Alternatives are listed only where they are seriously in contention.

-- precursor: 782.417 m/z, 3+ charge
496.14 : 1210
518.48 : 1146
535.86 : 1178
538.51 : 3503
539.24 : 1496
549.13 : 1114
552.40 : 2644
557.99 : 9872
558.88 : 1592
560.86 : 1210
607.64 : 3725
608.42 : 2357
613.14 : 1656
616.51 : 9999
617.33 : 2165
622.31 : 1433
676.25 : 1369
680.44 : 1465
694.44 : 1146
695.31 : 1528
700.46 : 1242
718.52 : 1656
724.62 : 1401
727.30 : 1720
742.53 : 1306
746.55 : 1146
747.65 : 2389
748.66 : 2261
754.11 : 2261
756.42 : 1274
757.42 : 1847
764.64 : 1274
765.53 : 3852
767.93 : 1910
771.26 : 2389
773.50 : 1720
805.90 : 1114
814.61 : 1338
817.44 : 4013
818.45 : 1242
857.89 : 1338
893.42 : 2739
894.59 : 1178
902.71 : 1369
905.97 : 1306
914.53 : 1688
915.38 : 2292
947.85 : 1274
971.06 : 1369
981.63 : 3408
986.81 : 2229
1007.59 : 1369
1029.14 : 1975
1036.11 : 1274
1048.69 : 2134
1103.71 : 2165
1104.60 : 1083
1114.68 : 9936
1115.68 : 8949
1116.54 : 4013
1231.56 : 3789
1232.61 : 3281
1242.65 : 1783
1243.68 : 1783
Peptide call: SYSVDKVNPLQPSIVSIIDDR
Estimated confidence: 0.99
Modified residues: none
Matched intensity: 43%
Neutral mass: 2344.229 Da
Order not fixed by the main ion series: S1-K6, V7-N8, P9-L10, P12-I14, D19-R21
Assignments: 518.48 = y(4), 552.40 = b(5) or b(10)^2, 557.99 = y(10)^2, 616.51 = b(11)^2, 680.44 = b(6), 718.52 = y(6), 727.30 = y(13)^2, 814.61 = b(15)^2, 817.44 = y(7), 818.45 = y(7) isotope, 857.89 = b(16)^2, 893.42 = b(8), 894.59 = b(8) isotope, 914.53 = b(17)^2, 971.06 = b(18)^2, 1103.71 = b(10), 1104.60 = b(10) isotope, 1114.68 = y(10), 1231.56 = b(11), 1232.61 = b(11) isotope, 1242.65 = y(11)

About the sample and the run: The study covers Bathymodiolus thermophilus and Bathymodiolus azoricus. The sample: material: gill tissue. The proteins underwent trypsin digestion. The fragment scans are low resolution (about ±0.5 m/z).